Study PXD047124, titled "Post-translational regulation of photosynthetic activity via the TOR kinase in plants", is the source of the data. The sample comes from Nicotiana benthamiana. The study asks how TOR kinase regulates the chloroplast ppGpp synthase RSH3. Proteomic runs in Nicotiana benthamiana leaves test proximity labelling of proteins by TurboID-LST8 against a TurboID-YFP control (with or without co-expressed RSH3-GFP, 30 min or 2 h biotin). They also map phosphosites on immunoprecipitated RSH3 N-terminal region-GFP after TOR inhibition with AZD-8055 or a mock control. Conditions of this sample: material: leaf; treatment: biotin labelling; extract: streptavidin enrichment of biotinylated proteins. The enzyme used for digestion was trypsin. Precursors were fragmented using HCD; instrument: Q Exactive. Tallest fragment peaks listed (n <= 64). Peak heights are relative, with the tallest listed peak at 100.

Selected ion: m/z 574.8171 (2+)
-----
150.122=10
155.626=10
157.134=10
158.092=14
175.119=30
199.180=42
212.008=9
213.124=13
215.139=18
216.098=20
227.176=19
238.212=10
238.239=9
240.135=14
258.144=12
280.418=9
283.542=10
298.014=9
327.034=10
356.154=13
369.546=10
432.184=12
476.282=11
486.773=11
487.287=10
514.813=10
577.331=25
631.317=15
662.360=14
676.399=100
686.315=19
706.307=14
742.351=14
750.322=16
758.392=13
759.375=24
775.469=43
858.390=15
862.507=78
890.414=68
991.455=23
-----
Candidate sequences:
- ASQSVVTTSIR (0.99)
PTMs: none | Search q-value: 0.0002 | Residues the ladder does not order: A1-Q3, T8-I10
What each peak is: 158.092 y_1-17, 175.119 y_1, 356.154 b_4-18, 476.282 y_4, 486.773 y_9-18^2, 577.331 y_5, 676.399 y_6, 775.469 y_7, 862.507 y_8